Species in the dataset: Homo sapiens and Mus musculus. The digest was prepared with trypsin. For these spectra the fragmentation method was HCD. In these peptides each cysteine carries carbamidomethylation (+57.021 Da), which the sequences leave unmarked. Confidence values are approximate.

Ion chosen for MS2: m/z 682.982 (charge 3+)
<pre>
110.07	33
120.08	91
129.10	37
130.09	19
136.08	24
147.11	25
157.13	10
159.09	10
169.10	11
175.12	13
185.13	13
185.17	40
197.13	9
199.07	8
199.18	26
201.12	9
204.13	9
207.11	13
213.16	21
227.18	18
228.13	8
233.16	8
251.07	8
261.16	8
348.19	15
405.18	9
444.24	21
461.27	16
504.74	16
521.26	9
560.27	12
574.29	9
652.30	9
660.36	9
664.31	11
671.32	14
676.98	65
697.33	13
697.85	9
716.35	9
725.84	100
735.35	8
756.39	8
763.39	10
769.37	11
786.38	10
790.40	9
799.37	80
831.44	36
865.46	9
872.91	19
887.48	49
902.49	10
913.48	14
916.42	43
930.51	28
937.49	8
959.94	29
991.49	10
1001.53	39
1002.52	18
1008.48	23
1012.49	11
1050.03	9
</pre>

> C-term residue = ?
Phenylalanine, F.

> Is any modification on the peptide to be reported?
Negative.

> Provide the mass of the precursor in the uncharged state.
Subtract 1.00728 from the m/z and multiply the result by 3: 2045.924 Da.

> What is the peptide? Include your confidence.
QSSFFGMDRPSQLRDEF, probability 0.99

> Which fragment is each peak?
- 120.08: imm F
- 199.07: b2-NH3
- 676.98: precursor-H2O+++
- 697.33: y11++
- 725.84: y12++
- 799.37: y13++
- 872.91: y14++
- 916.42: y15++
- 959.94: y16++
- 991.49: y8